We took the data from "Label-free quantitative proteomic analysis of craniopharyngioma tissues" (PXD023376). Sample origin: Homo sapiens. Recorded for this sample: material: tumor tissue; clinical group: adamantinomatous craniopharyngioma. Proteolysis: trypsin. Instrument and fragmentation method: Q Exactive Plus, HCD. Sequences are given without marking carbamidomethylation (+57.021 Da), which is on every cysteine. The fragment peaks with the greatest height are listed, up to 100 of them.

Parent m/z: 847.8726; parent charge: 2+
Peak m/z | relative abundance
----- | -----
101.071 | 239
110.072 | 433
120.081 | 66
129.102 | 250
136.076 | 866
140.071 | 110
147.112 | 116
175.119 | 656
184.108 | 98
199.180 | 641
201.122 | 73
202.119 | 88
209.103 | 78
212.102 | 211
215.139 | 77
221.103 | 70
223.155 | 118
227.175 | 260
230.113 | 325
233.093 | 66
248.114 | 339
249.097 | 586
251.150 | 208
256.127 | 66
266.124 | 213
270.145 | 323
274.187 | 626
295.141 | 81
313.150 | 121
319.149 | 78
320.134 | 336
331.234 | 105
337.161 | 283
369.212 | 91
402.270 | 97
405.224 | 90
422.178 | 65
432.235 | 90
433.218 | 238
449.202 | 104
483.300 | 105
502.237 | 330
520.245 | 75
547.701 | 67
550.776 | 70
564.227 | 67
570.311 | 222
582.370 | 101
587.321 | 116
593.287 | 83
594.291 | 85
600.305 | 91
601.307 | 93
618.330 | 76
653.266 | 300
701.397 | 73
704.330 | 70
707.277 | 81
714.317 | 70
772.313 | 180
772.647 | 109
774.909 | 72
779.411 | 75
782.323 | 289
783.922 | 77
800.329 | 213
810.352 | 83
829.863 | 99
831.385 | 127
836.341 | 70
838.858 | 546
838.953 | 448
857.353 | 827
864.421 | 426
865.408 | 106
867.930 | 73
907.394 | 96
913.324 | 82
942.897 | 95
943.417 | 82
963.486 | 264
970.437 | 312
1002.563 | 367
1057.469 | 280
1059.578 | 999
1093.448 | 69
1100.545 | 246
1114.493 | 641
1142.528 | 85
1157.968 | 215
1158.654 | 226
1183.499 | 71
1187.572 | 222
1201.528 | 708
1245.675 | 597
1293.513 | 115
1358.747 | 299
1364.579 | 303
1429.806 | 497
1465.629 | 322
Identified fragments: y1 +R 175.12, y3 +SC 422.18, y6 +GSS 653.27, y7 +F 800.33, y8 +G 857.35, y9 +L 970.44, y10 +S 1057.47, y11 +G 1114.49, y12 +S 1201.53, y13 +Y 1364.58, y14 +T 1465.63, b2 +QT 230.11, y7-H2O 782.32, y12-H2O 1183.50, b2-H2O 212.10, b3-H2O 313.15, b5-NH3 564.23, a1 101.07, a2 202.12, p-H2O++ 838.86, immonium F 120.08, immonium Y 136.08
Candidates:
* QTTYSGSLGFGSSSCR | confident
PTMs: only the fixed ones
Molecular formula: C69H107N21O27S
Matched intensity: 34%
Backbone bonds with an ion: 11 of 15
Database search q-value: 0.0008
Protein: Keratin-associated protein 13-1 (KRTAP13-1, Q8IUC0)
Residues: 93-108
Measured neutral mass: 1693.731 Da
Peptide ends: one end was not made by the enzyme